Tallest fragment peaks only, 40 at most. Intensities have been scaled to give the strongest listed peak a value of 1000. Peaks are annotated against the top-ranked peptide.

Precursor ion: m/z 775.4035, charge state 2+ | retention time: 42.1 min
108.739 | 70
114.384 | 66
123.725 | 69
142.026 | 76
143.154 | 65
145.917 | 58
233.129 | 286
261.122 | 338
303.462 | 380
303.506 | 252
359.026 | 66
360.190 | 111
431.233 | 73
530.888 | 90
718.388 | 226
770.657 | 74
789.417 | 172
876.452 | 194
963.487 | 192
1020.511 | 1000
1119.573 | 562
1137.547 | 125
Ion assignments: y7 (718.388) | y8 +A (789.417) | y9 +S (876.452) | y10 +S (963.487) | y11 +G (1020.511) | y12 +V (1119.573) | b4 (431.233) | int(PY-28) (233.129) | int(PY) (261.122) | int(PYV) (360.190)
ID: GLPYVGSSAGTNVATR
Match confidence: probable, 90%
Molecular formula: C66H108N20O23 | Mass error: +1.8 ppm | Intensity explained: 69% | Backbone bonds with an ion: 6 of 15 | Organism: Drosophila melanogaster

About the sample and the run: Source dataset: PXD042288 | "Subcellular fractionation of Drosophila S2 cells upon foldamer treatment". The specimen is from Drosophila melanogaster. The sample: material: cultured cells; medium: Schneider's Drosophila medium; time: 48 h. The peptides result from digestion with trypsin. Acquisition details: instrument Q Exactive HF, fragmentation HCD.